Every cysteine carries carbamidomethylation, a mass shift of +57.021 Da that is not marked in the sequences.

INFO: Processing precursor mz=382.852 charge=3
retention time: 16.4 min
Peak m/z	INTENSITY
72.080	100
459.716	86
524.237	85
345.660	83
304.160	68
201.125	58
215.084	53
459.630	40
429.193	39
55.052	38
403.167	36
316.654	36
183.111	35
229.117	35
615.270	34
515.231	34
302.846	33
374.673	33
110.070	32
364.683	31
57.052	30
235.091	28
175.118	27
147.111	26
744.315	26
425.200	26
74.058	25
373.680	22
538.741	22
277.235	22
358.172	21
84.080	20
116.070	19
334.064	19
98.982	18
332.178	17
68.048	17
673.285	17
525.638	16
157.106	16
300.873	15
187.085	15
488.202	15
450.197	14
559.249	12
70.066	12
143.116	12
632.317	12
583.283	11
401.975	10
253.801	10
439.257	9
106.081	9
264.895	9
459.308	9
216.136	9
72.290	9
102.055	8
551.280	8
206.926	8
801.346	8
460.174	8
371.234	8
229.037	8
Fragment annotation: y1 175.118 | y2 304.160 | y5++ 345.660 | y7++ 459.716 | y8++ 524.237 | b2 229.117 | b6++ 364.683 | y5-NH3 673.285 | y8-H2O++ 515.231 | a2 201.125 | V immonium 72.080 | E immonium 102.055
Shortlist: {"VELDDRDER": "99%"}
Formula: C45H75N15O20; Share of listed intensity explained: 38%; Backbone bonds with an ion: 6 of 8; Protein match: Proline--tRNA ligase (proS, I3R2V6); Protein positions: 328-336; Measured neutral mass: 1145.534 Da

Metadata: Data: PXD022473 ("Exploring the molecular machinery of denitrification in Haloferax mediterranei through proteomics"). The sample was obtained from Haloferax mediterranei ATCC 33500. The sample: strain: R-4 (ATCC 33500); material: membrane fraction (detergent micelles); genotype: wild type; treatment: anaerobic with 50 mM nitrate (denitrifying); time: 6 days anaerobic incubation; medium: 20% salt water with 0.5% yeast extract; extract: Triton X-100 solubilised membrane proteins; method: reversed-phase peptide LC, positive ESI QTOF, Auto MS/MS. For digestion, trypsin was used. Fragment ions were generated by CID.